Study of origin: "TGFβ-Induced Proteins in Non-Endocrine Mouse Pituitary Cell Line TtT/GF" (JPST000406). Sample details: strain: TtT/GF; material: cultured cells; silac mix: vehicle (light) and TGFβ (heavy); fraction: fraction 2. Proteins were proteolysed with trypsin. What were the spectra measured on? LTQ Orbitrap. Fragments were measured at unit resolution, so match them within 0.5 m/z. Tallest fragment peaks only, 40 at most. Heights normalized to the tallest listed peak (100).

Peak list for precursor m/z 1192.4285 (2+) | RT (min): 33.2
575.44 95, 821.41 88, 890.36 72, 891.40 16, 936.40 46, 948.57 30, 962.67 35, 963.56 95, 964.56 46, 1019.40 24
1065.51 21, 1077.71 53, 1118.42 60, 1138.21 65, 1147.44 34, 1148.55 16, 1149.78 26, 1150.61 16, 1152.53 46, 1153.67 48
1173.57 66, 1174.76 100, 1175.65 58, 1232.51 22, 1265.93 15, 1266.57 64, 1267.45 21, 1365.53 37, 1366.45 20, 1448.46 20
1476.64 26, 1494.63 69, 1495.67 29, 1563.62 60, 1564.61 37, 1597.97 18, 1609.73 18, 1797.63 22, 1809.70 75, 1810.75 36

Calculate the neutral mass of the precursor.
Take the m/z, subtract 1.00728, multiply what remains by 2, and you get 2382.842 Da.

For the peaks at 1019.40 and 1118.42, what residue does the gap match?
gap=99.02; residue=valine (V); residue mass=99.07

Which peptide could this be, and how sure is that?
HC(cam)EC(cam)STDEVNSEDMDAYC(cam)R(+6) (99%)

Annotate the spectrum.
575.44 (y4), 821.41 (y6), 890.36 (b7), 891.40 (b7 isotope), 936.40 (y7), 1019.40 (b8), 1065.51 (y8), 1118.42 (b9), 1152.53 (y9), 1232.51 (b10), 1266.57 (y10), 1267.45 (y10 isotope), 1365.53 (y11), 1366.45 (y11 isotope), 1448.46 (b12), 1476.64 (y12-H2O), 1494.63 (y12), 1495.67 (y12 isotope), 1563.62 (b13), 1564.61 (b13 isotope), 1609.73 (y13), 1797.63 (y15), 1809.70 (b15), 1810.75 (b15 isotope)

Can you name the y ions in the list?
y4, y6, y7, y8, y9, y10, y11, y12, y13 and y15.

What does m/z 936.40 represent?
m/z 936.40 is y7: the last 7 residues (DMDAYCR), charge 1+.